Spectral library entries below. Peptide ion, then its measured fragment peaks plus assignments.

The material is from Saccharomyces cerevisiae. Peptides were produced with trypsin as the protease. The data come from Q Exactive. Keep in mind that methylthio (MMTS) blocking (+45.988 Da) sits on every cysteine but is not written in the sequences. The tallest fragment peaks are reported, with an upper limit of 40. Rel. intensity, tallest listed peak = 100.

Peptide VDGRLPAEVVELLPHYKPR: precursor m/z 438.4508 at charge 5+
197.128	6	?
201.124	9	internal EV-CO
215.102	7	b2+
215.138	9	internal EL-CO
229.119	7	internal EV
235.118	31	internal PH
243.132	7	internal EL
272.171	23	y2+
315.154	6	?
350.697	41	y5++
399.223	72	y6++
400.266	11	y3+
420.224	10	?
446.260	6	?
455.762	11	y7++
563.330	51	y4+
567.822	11	y9-H2O++
568.320	17	y9-NH3++
624.349	21	?
700.384	22	y5+
709.396	8	b7+
739.374	36	?
797.439	67	y6+
799.453	7	?
838.440	100	b8+
937.508	21	b9+
Reliability: 99%

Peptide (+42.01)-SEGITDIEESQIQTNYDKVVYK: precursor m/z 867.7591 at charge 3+
187.070	5	internal EG
199.070	3	internal TD-H2O
215.139	3	internal IT
216.096	3	internal SQ
217.081	3	internal TD
241.080	42	b2-H2O+
254.148	3	internal GIT-H2O
259.091	22	b2+
261.153	2	?
272.159	3	internal GIT
298.102	5	b3-H2O+
310.175	27	y2+
316.112	100	b3+
330.165	3	internal ITD
383.192	4	?
401.202	9	a4+
409.242	5	y3+
429.195	9	b4+
459.205	3	internal TDIE
588.249	4	?
636.401	4	y5+
922.445	9	y15++
1028.531	3	y8+
1037.015	4	?
1087.033	12	y18++
1088.544	4	?
1129.586	14	y9+
1240.644	5	?
1241.614	4	?
1257.643	14	y10+
1370.724	12	y11+
1498.772	3	y12+
1585.823	5	y13+
Reliability: 99%

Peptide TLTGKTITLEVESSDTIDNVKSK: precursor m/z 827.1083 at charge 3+
187.143	100	a2+
199.180	25	?
215.138	47	b2+
234.144	19	y2+
284.123	11	?
341.144	20	?
362.238	27	y3+
442.191	10	?
480.255	20	?
501.300	11	b5+
575.348	11	y5+
602.348	10	b6+
690.375	33	y6+
704.310	10	?
713.316	9	?
715.434	11	b7+
717.399	10	?
743.439	9	?
803.459	9	y7+
816.484	11	b8+
844.473	33	?
904.504	28	y8+
929.565	9	b9+
943.538	10	?
984.438	91	?
1019.532	31	y9+
1058.598	45	b10+
1085.483	39	?
1087.501	8	?
1106.576	38	y10+
1157.674	9	b11+
1193.603	53	y11+
1194.591	26	?
1200.508	28	?
1271.550	11	?
1305.641	9	?
1322.630	34	y12+
1421.716	8	y13+
1425.614	29	?
1426.630	32	?
Reliability: 99%